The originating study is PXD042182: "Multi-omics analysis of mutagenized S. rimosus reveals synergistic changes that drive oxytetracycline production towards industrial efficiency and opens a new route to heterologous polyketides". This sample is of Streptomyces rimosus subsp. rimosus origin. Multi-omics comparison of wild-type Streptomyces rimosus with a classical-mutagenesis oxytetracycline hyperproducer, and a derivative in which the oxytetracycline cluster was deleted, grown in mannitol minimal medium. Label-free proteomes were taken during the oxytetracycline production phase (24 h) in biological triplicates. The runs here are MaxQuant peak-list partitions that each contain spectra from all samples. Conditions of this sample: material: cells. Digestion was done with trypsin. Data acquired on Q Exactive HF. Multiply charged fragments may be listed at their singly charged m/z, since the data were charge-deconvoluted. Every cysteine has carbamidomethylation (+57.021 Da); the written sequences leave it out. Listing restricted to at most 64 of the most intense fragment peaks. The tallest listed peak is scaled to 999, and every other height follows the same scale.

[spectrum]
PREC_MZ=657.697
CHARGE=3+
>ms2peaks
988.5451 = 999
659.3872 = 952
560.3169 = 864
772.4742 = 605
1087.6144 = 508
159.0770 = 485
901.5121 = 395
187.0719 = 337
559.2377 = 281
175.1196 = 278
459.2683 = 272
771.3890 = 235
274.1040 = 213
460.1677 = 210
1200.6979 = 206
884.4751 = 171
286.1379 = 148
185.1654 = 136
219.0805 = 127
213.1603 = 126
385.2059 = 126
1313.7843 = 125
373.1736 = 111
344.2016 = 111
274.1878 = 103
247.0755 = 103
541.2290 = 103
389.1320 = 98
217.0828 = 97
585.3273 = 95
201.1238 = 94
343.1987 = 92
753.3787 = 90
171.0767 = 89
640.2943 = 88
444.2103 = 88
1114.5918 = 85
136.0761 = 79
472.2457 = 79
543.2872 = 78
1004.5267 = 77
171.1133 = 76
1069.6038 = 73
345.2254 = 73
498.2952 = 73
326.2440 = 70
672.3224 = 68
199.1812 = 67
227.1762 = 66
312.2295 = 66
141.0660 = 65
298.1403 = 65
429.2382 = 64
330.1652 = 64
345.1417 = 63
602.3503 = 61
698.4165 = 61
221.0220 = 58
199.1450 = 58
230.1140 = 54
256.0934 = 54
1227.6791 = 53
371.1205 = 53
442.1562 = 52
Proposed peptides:
  DASDAVVLIVSELVTNAVR [0.99]
PTMs: none
Intensity explained: 84%
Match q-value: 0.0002
Protein's organism: Streptomyces rimosus
Precursor neutral mass: 1970.069 Da
What each peak is:
m/z 159.0770: a2+
m/z 171.1133: int AV
m/z 175.1196: y1+
m/z 185.1654: int VL-CO
m/z 187.0719: b2+
m/z 199.1450: int VV
m/z 199.1812: int LI-CO
m/z 201.1238: int VT
m/z 213.1603: int VL
m/z 217.0828: int SE
m/z 227.1762: int LI
m/z 256.0934: b3-H2O+
m/z 274.1040: b3+
m/z 274.1878: y2+
m/z 312.2295: int VVL
m/z 326.2440: int VLI
m/z 330.1652: int SEL
m/z 345.1417: int ASDA
m/z 345.2254: y3+
m/z 371.1205: b4-H2O+
m/z 373.1736: int SDAV
m/z 389.1320: b4+
m/z 429.2382: int IVSE
m/z 442.1562: b5-H2O+
m/z 459.2683: y4+
m/z 460.1677: b5+
m/z 541.2290: b6-H2O+
m/z 543.2872: y5-NH3+
m/z 559.2377: b6+
m/z 560.3169: y5+
m/z 640.2943: b7-H2O+
m/z 659.3872: y6+
m/z 698.4165: y13-NH3++
m/z 753.3787: b8-H2O+
m/z 771.3890: b8+
m/z 772.4742: y7+
m/z 884.4751: b9+
m/z 901.5121: y8+
m/z 988.5451: y9+
m/z 1069.6038: y10-H2O+
m/z 1087.6144: y10+
m/z 1200.6979: y11+
m/z 1313.7843: y12+